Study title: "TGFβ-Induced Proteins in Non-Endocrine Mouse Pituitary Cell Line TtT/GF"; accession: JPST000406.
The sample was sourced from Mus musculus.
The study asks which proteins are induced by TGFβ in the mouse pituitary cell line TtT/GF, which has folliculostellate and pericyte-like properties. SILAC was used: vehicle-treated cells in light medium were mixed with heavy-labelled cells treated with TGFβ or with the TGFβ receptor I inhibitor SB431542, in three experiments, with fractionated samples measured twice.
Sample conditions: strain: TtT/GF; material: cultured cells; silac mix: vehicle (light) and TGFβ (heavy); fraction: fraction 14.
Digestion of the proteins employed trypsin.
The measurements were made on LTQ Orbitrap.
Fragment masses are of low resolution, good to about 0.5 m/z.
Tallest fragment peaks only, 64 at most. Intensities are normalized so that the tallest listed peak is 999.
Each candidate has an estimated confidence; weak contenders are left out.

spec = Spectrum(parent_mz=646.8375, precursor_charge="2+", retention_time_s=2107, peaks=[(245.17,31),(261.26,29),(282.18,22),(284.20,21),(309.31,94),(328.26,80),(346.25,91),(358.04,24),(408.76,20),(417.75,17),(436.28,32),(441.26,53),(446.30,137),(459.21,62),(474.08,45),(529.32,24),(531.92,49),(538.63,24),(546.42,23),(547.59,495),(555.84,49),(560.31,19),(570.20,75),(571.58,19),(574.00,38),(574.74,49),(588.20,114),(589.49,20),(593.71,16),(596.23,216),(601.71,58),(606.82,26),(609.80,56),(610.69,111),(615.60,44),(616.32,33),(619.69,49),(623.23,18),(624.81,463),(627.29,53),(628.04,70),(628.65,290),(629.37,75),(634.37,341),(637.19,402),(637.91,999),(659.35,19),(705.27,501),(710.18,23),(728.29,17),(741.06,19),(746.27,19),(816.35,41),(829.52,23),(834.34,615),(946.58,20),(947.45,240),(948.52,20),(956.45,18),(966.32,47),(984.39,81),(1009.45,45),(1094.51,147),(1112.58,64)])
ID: TPFLEASTHQR[Label:13C(6)] (confidence 99%)
Formula: C50[13C]6H87N17O18
Monoisotopic mass: 1291.6616 Da
Precursor mass error: -0.9 ppm
Bond coverage: 9 of 10
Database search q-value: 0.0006
Taxon: Mus musculus
Residues the ladder does not order: S7-T8
Assignments: 309.31 -> y2, 446.30 -> y3, 634.37 -> y5, 705.27 -> y6, 834.34 -> y7, 947.45 -> y8, 1094.51 -> y9, 596.23 -> y10(2+), 346.25 -> b3, 459.21 -> b4, 588.20 -> b5, 659.35 -> b6, 984.39 -> b9, 1112.58 -> b10, 529.32 -> y4-18, 616.32 -> y5-18, 816.35 -> y7-18, 328.26 -> b3-18, 441.26 -> b4-18, 570.20 -> b5-18, 966.32 -> b9-18, 547.59 -> y9(2+) or y4, 637.91 -> parent-18(2+), 948.52 -> y8 M+1